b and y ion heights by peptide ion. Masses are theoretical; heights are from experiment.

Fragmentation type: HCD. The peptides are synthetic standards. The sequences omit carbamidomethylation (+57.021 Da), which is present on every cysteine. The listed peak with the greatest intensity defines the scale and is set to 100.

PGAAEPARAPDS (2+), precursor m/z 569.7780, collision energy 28
155.081 | 18 b2,
226.119 | 33 b3,
297.156 | 26 b4,
318.130 | 7 y3,
357.182 | 2 y7²⁺,
389.167 | 3 y4,
411.217 | 2 b9²⁺,
426.198 | 55 b5,
459.743 | 2 b10²⁺,
517.257 | 22 b11²⁺,
523.251 | 2 b6,
545.268 | 3 y5,
616.305 | 3 y6,
713.358 | 100 y7,
750.389 | 3 b8,
821.426 | 6 b9,
842.400 | 22 y8,
913.437 | 16 y9,
984.474 | 11 y10,
1041.496 | 17 y11

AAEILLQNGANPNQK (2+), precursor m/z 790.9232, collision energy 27
143.081 | 18 b2,
147.113 | 7 y1,
272.124 | 70 b3,
275.171 | 8 y2,
385.208 | 75 b4,
389.214 | 7 y3,
485.739 | 2 y9²⁺,
486.267 | 100 y4,
498.292 | 68 b5,
542.281 | 3 y10²⁺,
598.823 | 6 y11²⁺,
600.310 | 27 y5,
611.376 | 25 b6,
655.365 | 4 y12²⁺,
671.347 | 8 y6,
728.369 | 39 y7,
739.435 | 8 b7,
842.411 | 58 y8,
853.478 | 5 b8,
910.499 | 4 b9,
970.470 | 65 y9,
981.536 | 5 b10,
1083.554 | 91 y10,
1095.579 | 8 b11,
1196.638 | 52 y11,
1309.722 | 7 y12

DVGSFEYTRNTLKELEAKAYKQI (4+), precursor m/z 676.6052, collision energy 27
132.102 | 3 y1,
215.103 | 16 b2,
260.160 | 3 y2,
272.124 | 3 b3,
359.156 | 1 b4,
411.248 | 4 y7²⁺,
622.356 | 3 y5,
690.385 | 3 y17³⁺,
733.399 | 4 y18³⁺,
782.422 | 8 y19³⁺,
798.330 | 3 b7,
811.432 | 8 y20³⁺,
815.420 | 4 b21³⁺,
830.439 | 100 y21³⁺,
941.963 | 3 b16²⁺

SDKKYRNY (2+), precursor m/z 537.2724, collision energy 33
182.081 | 3 y1,
203.066 | 6 b2,
331.161 | 4 b3,
389.714 | 6 b6²⁺,
436.243 | 93 y6²⁺,
446.735 | 13 b7²⁺,
452.225 | 20 y3,
459.256 | 4 b4,
493.756 | 17 y7²⁺,
615.289 | 100 y4,
743.383 | 90 y5,
778.421 | 4 b6,
871.478 | 14 y6

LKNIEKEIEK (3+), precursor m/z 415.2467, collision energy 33
147.113 | 100 y1,
242.186 | 27 b2,
276.155 | 57 y2,
323.692 | 8 y5²⁺,
356.229 | 45 b3,
389.239 | 44 y3,
428.250 | 16 b7²⁺,
444.755 | 17 y7²⁺,
469.313 | 8 b4,
501.777 | 34 y8²⁺,
518.282 | 59 y4,
565.824 | 81 y9²⁺,
598.356 | 8 b5,
646.377 | 60 y5,
726.451 | 3 b6,
775.420 | 72 y6,
855.493 | 14 b7,
888.504 | 26 y7,
1002.547 | 31 y8

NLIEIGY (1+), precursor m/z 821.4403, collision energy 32
182.081 | 9 y1,
228.134 | 100 b2,
239.103 | 21 y2,
341.218 | 97 b3,
352.187 | 10 y3,
470.261 | 67 b4,
481.229 | 3 y4,
583.345 | 5 b5,
640.366 | 2 b6

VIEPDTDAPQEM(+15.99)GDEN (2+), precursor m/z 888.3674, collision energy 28
133.061 | 4 y1,
213.160 | 41 b2,
262.103 | 6 y2,
342.202 | 23 b3,
377.130 | 2 y3,
434.152 | 8 y4,
554.282 | 2 b5,
581.187 | 16 y5,
655.330 | 6 b6,
710.230 | 8 y6,
770.357 | 12 b7,
838.288 | 3 y7,
841.394 | 58 b8,
935.341 | 100 y8,
1006.378 | 14 y9,
1066.505 | 12 b10,
1121.405 | 2 y10,
1195.548 | 9 b11,
1342.583 | 7 b12,
1434.533 | 10 y13

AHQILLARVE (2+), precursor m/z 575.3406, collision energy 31
148.060 | 1 y1,
209.103 | 100 b2,
247.129 | 2 y2,
337.162 | 45 b3,
403.230 | 5 y3,
450.246 | 12 b4,
452.280 | 7 b8²⁺,
474.267 | 11 y4,
501.814 | 2 b9²⁺,
539.822 | 28 y9²⁺,
563.330 | 5 b5,
587.351 | 17 y5,
676.414 | 3 b6,
700.435 | 41 y6,
813.519 | 51 y7,
941.578 | 90 y8

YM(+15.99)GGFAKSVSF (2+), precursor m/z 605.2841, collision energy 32
166.086 | 85 y1,
253.118 | 100 y2,
311.106 | 44 b2,
368.127 | 9 b3,
425.149 | 5 b4,
522.745 | 4 b10²⁺,
567.314 | 31 y5,
572.217 | 6 b5,
638.351 | 28 y6,
643.254 | 17 b6,
771.349 | 4 b7,
785.419 | 12 y7,
842.441 | 9 y8,
858.381 | 16 b8,
899.462 | 77 y9,
957.450 | 11 b9,
1046.498 | 12 y10